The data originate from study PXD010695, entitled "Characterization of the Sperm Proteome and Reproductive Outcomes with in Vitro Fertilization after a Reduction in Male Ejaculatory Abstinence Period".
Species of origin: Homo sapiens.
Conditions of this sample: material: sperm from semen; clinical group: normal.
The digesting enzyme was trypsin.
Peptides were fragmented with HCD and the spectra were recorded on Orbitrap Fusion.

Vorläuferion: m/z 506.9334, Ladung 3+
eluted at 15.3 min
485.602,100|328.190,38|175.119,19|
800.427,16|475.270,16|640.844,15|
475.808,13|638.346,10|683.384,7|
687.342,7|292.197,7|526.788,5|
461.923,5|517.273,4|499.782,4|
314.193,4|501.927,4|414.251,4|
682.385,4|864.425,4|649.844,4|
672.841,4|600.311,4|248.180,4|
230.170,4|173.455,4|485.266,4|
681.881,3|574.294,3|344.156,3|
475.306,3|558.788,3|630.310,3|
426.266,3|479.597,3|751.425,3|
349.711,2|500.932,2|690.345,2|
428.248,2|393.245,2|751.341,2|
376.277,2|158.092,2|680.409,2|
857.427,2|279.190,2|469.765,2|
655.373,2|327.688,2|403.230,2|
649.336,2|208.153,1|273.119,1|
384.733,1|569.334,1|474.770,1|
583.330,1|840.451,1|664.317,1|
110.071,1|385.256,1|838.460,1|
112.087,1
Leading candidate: (tmt)-RGPDLSM(ox)NLDR (99%)
Calculated mass: 1517.7823 Da
Error: -2.6 ppm
Share of listed intensity explained: 61%
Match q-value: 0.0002
From protein: Testis-specific serine kinase substrate (TSKS, Q9UJT2)
Location: 433-443
Organism: Homo sapiens
Neutral mass: 1517.778 Da
Order not fixed by the main ion series: R1-D4, L9-D10
Ion assignments: 175.119 is y1; 403.230 is y3; 517.273 is y4; 751.341 is y6; 864.425 is y7; 655.373 is b4; 328.190 is b4(2+); 384.733 is b5(2+); 428.248 is b6(2+); 558.788 is b8(2+); 672.841 is b10(2+); 158.092 is y1-NH3; 273.119 is y2-NH3; 600.311 is y5-CH4SO; 687.342 is y6-CH4SO; 800.427 is y7-CH4SO; 426.266 is b2-NH3; 638.346 is b4-NH3; 751.425 is b5-NH3; 838.460 is b6-NH3; 485.602 is prec-CH4SO(3+); 500.932 is prec-H2O(3+); 112.087 is immonium R-NH3; 230.170 is intact tag